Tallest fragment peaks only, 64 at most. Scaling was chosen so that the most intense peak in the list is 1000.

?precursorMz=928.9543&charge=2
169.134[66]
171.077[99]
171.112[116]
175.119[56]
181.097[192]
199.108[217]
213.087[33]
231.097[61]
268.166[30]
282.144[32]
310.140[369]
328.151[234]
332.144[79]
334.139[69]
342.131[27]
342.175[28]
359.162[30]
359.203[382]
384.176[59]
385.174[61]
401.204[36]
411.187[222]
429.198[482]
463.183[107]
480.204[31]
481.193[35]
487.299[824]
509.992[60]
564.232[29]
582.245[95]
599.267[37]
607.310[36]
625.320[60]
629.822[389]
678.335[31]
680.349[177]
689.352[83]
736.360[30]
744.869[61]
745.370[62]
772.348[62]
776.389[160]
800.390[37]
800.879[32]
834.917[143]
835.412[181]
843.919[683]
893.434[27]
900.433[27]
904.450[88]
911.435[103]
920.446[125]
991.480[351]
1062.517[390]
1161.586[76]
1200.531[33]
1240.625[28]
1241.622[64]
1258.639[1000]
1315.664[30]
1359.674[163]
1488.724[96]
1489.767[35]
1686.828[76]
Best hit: [Acetyl]-QPTETPVASQSSDKPSR 99%
Elemental formula: C76H125N23O31
Calculated mass: 1855.8912 Da
Matched intensity: 86%
Source protein: Cell division cycle-associated protein 3 (CDCA3, Q99618)
Position in protein: 157-173
Taxon: Homo sapiens
Order taken from the database: P2-T3, S12-D13, P15-S16
Peak assignments: b1 171.077 | int VA 171.112 | y1 175.119 | int PT-H2O 181.097 | int PT 199.108 | int TE-H2O 213.087 | int TE 231.097 | int PVA 268.166 | int PTE-H2O 310.140 | int PTE 328.151 | int TET 332.144 | y3-NH3 342.175 | y3 359.203 | int PTET 429.198 | b4-H2O 480.204 | b4-NH3 481.193 | y4 487.299 | b5-NH3 582.245 | b5 599.267 | int PTETPV 625.320 | y12++ 629.822 | y13++ 680.349 | y6 689.352 | y14-NH3++ 736.360 | y14++ 744.869 | y14++ 13C 745.370 | y7 776.389 | y16-H2O++ 834.917 | y16-NH3++ 835.412 | y16++ 843.919 | y8 904.450 | precursor-NH3++ 920.446 | y9 991.480 | y10 1062.517 | y11 1161.586 | y12-H2O 1240.625 | y12-NH3 1241.622 | y12 1258.639 | y13 1359.674 | y14 1488.724 | y16 1686.828

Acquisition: The sample derives from Homo sapiens. Proteins were proteolysed with trypsin. Note that fragmentation was by HCD.